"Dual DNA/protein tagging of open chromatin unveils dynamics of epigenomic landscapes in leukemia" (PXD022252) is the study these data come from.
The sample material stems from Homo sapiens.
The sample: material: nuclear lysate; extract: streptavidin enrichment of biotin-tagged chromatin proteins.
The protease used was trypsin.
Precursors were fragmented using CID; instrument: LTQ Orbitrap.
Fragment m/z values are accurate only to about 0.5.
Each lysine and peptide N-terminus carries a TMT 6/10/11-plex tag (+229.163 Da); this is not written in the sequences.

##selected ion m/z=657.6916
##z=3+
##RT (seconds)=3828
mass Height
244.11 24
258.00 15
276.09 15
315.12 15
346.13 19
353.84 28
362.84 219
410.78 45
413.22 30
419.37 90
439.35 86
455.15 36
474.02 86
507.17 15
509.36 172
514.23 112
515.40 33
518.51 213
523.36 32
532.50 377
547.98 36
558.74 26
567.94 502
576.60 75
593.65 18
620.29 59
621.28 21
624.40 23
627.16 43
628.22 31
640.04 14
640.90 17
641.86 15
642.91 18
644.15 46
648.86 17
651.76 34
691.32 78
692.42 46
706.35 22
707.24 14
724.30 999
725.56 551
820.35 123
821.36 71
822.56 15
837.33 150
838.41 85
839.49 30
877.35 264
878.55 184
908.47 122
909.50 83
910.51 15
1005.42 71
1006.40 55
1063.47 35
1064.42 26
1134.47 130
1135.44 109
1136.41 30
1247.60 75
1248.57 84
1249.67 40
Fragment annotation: 276.09 -> y2; 413.22 -> y3; 514.23 -> y4; 627.16 -> y5; 724.30 -> y6; 362.84 -> y6(2+); 837.33 -> y7; 419.37 -> y7(2+); 908.47 -> y8; 455.15 -> y8(2+); 547.98 -> y9(2+); 507.17 -> b2; 620.29 -> b3; 691.32 -> b4; 820.35 -> b5; 877.35 -> b6; 439.35 -> b6(2+); 1063.47 -> b7; 532.50 -> b7(2+); 1134.47 -> b8; 567.94 -> b8(2+); 1247.60 -> b9; 624.40 -> b9(2+); 706.35 -> y6-H2O; 523.36 -> b7-H2O(2+); 558.74 -> b8-H2O(2+); 515.40 -> y4 iso1; 621.28 -> b3 iso1; 821.36 -> b5 iso1; 838.41 -> y7 iso1; 909.50 -> y8 iso1; 1064.42 -> b7 iso1; 1135.44 -> b8 iso1
Interpretation: NYLAEGWALPITHTR [0.99]
Share of listed intensity explained: 67%; Bonds covered: 12 of 14; Protein match: Trafficking protein particle complex subunit 10 (TRAPPC10, P48553); Protein positions: 508-522; Taxon: Homo sapiens; Precursor neutral mass: 1970.053 Da